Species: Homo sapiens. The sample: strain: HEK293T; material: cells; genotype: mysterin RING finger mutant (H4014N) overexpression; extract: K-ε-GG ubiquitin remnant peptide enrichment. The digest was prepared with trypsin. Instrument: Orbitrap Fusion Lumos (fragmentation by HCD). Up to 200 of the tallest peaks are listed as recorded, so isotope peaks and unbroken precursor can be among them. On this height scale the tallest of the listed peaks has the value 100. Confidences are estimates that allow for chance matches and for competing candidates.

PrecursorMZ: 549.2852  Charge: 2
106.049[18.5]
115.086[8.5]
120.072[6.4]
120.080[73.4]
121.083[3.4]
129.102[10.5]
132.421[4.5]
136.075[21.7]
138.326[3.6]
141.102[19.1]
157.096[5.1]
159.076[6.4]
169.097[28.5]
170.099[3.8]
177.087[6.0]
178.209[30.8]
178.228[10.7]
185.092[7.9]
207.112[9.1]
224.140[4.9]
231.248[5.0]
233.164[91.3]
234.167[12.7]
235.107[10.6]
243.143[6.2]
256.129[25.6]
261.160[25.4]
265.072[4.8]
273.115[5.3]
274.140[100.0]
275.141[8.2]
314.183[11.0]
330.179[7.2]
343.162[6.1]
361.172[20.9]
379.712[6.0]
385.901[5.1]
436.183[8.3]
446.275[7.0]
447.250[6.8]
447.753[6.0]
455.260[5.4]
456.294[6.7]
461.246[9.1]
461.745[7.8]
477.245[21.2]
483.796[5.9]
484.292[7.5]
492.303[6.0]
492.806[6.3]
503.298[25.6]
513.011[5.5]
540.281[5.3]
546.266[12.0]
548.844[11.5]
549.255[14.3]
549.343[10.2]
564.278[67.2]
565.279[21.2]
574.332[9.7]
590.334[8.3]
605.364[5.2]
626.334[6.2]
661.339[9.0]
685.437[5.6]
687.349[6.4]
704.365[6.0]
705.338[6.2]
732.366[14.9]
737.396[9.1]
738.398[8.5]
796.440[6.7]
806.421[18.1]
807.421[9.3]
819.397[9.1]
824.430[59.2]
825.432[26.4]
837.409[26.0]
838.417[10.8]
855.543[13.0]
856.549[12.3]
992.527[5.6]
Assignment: FLK[GG]AYSPAS - 99%
Elemental formula: C51H76N12O15; Share of listed intensity explained: 73%; Bonds covered: 7 of 8; Protein match: E3 ubiquitin-protein ligase RNF213 (RNF213, Q63HN8); Protein positions: 4204-4212; Organism: Homo sapiens; Precursor neutral mass: 1096.556 Da; Termini: one end was not made by the enzyme; Residues whose order the peaks leave open: F1-L2
Fragment ions:
274.140 → y3
233.164 → a2
120.080 → imm F
564.278 → int(K[GG]AYS)
824.430 → b6
169.097 → int(PA)
825.432 → b6 isotope
837.409 → y7
503.298 → b3
256.129 → y3-H2O
261.160 → b2
136.075 → imm Y
477.245 → int(K[GG]AY)
565.279 → int(K[GG]AYS) isotope
361.172 → y4
141.102 → int(PA-CO)
106.049 → y1
806.421 → b6-H2O
234.167 → a2 isotope
314.183 → int(K[GG]A)
838.417 → y7 isotope
235.107 → int(AY)
574.332 → b4
807.421 → b6-H2O isotope
207.112 → int(AY-CO)
819.397 → y7-H2O
461.246 → b7++
737.396 → b5
738.398 → b5 isotope
590.334 → int(LK[GG]AY)
275.141 → y3 isotope
185.092 → int(SP)
461.745 → b7++ isotope
796.440 → a6
159.076 → y2-H2O
343.162 → y4-H2O
177.087 → y2
992.527 → b8
540.281 → parent-H2O++
157.096 → int(SP-CO)
170.099 → int(PA) isotope
121.083 → imm F isotope